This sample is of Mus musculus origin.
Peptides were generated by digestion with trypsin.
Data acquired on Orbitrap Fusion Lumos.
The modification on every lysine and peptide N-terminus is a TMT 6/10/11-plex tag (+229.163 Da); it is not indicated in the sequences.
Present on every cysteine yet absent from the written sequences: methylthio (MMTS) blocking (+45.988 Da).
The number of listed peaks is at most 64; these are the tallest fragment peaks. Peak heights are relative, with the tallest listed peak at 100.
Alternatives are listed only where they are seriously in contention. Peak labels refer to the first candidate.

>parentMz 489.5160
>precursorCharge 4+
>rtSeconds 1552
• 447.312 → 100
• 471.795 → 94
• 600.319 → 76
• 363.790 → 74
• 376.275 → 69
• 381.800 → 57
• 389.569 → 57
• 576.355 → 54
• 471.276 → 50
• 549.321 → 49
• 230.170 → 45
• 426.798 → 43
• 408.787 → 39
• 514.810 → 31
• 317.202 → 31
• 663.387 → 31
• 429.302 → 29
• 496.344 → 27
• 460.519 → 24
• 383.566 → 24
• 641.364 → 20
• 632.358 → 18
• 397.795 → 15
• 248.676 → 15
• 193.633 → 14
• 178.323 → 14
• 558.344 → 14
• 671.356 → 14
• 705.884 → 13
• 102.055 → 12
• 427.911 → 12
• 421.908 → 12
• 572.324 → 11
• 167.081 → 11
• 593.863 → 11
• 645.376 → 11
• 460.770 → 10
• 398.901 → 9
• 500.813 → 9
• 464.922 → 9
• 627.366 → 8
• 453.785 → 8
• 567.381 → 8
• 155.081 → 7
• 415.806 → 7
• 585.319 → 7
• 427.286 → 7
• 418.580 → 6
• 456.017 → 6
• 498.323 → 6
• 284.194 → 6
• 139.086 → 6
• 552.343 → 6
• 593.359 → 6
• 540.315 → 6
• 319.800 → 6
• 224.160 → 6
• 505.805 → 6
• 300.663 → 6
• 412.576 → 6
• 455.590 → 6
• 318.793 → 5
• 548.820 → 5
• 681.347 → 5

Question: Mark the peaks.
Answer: {"447.31": "y2+", "600.32": "b4+", "376.28": "y1+", "576.36": "y3+", "471.28": "b3+", "549.32": "b7-H3PO4++", "230.17": "tag ion", "514.81": "b6++", "317.20": "b1+", "663.39": "y4+", "429.30": "y2-H2O+", "641.36": "b9-H3PO4++", "558.34": "y3-H2O+", "671.36": "b5+", "705.88": "b10-H3PO4++", "102.06": "immonium E", "572.32": "a4+", "593.86": "y7-H3PO4++", "645.38": "y4-H2O+", "155.08": "int. PG", "224.16": "y2++", "505.81": "b6-H2O++", "681.35": "b9-H2O++"}

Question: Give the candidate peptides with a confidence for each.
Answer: SPGEAKS[Phospho]PSEAK [very strong]

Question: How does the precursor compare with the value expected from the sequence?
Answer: Theoretical m/z 489.5168; mass error -1.6 ppm.

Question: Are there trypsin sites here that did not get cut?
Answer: After K6; 1 in total.

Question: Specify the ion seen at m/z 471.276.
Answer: The peak at m/z 471.276 is b3+: the first 3 residues (SPG), charge 1+.